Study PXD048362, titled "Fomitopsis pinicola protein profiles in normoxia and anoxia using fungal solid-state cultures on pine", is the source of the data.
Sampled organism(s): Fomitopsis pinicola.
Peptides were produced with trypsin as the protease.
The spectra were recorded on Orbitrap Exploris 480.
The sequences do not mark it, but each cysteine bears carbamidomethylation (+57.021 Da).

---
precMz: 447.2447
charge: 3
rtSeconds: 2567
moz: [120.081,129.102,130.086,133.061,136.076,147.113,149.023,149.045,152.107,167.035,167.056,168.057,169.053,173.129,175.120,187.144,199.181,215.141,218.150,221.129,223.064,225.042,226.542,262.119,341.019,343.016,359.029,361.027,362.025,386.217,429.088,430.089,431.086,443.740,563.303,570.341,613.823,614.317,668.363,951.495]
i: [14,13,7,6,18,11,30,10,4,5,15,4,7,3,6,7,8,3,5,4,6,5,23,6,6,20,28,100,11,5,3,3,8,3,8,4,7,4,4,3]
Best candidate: LTFLRPACYAK 90%
Mods: only the fixed ones
Elemental formula: C62H98N16O15S
Matched intensity: 21%
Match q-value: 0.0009
Precursor neutral mass: 1338.712 Da
Residues whose order the peaks leave open: F3-Y9
Peak identities: 120.081 (imm. F); 129.102 (y(1)-H2O); 130.086 (y(1)-NH3); 136.076 (imm. Y); 147.113 (y(1)); 187.144 (a(2)); 215.141 (b(2)); 218.150 (y(2)); 563.303 (y(9)²⁺); 613.823 (y(10)²⁺)